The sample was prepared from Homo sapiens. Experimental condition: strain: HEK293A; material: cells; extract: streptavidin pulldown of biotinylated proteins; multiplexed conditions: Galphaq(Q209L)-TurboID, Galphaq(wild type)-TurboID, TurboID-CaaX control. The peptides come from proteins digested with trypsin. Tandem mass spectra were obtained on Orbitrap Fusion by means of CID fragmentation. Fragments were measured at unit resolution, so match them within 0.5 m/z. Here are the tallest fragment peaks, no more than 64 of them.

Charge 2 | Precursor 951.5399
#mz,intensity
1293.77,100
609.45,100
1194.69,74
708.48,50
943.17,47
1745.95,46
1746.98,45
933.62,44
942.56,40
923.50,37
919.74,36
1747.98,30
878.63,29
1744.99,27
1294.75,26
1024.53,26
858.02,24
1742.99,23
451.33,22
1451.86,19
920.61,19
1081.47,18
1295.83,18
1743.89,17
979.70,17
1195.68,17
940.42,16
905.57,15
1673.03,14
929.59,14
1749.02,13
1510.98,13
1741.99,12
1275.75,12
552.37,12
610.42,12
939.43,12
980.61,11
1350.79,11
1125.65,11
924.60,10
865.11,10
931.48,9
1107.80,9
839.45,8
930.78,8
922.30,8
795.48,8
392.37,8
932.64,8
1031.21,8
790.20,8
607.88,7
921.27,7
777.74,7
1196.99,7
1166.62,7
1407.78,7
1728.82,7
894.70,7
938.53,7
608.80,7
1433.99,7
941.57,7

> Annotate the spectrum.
[(451.33, "y1 +K[TMTpro]"), (552.37, "y2 +T"), (609.45, "y3 +G"), (878.63, "y6 +GLV"), (979.70, "y7 +T"), (1107.80, "y8 +Q"), (1295.83, "y10 +TS"), (1510.98, "y12 +TN"), (392.37, "b1 +[TMTpro]-S"), (795.48, "b5"), (923.50, "b6 +Q"), (1024.53, "b7 +T"), (1081.47, "b8 +G"), (1293.77, "b10 +LV"), (1350.79, "b11 +G"), (1451.86, "b12 +T"), (905.57, "b6-H2O"), (1275.75, "b10-H2O"), (1433.99, "b12-H2O"), (1166.62, "a9"), (708.48, "y4 or b4"), (1194.69, "y9 or b9"), (942.56, "precursor-H2O^2+"), (610.42, "y3 isotope"), (924.60, "b6 isotope"), (980.61, "y7 isotope"), (1294.75, "b10 isotope")]

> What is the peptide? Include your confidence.
[TMTpro]-STNTSQTGLVGTK[TMTpro] (0.99)

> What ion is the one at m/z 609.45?
At m/z 609.45: y3, corresponding to the last 3 residues (GTK), charge 1+.

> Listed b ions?
b1, b5, b6, b7, b8, b10, b11 and b12.

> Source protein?
Sperm-associated antigen 5 (SPAG5, Q96R06), residues 397 to 409.

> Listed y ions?
y1, y2, y3, y6, y7, y8, y10 and y12.